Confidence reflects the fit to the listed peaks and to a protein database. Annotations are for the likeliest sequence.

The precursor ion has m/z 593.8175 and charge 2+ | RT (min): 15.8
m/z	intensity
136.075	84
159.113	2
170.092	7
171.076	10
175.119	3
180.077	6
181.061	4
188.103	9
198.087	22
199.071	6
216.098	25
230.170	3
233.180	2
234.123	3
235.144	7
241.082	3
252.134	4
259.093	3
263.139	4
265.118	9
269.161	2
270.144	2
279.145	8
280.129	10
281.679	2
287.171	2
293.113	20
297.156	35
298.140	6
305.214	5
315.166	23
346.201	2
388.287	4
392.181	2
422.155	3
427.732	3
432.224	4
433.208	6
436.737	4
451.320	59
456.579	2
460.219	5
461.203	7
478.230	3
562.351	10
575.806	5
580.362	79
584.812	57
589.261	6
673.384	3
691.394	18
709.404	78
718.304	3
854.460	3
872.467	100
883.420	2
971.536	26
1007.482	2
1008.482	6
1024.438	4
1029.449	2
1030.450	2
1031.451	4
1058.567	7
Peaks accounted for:
y1 451.320
y2 580.362
y3 709.404
y4 872.467
y4++ 436.737
y5 971.536
y6 1058.567
b2 216.098
b3 315.166
b4 478.230
y2-H2O 562.351
y3-H2O 691.394
y4-H2O 854.460
y4-H2O++ 427.732
b2-H2O 198.087
b2-NH3 199.071
b3-H2O 297.156
b3-NH3 298.140
b4-H2O 460.219
b4-NH3 461.203
b5-H2O 589.261
b6-H2O 718.304
a2 188.103
a3 287.171
parent-H2O++ 584.812
internal VY-CO 235.144
internal EE-H2O 241.082
internal EE 259.093
internal VY 263.139
internal YE-CO 265.118
internal YE 293.113
internal VYE 392.181
internal YEE 422.155
Imm-Y 136.075
cleaved tag 305.214
Best candidate: QSVYEEK(+304.21), 99%
Mods: a TMTpro tag on K7
Chemical formula: C46[13C]7H84N10[15N]2O18
Bond coverage: 6 of 6
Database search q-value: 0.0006
Protein's organism: Mus musculus
Precursor neutral mass: 1185.620 Da

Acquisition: The sample originates from Mus musculus. Conditions of this sample: extract: streptavidin-enriched biotinylated proteins; fraction: fraction 1. Proteolysis: trypsin. The technique used to fragment the peptides was HCD.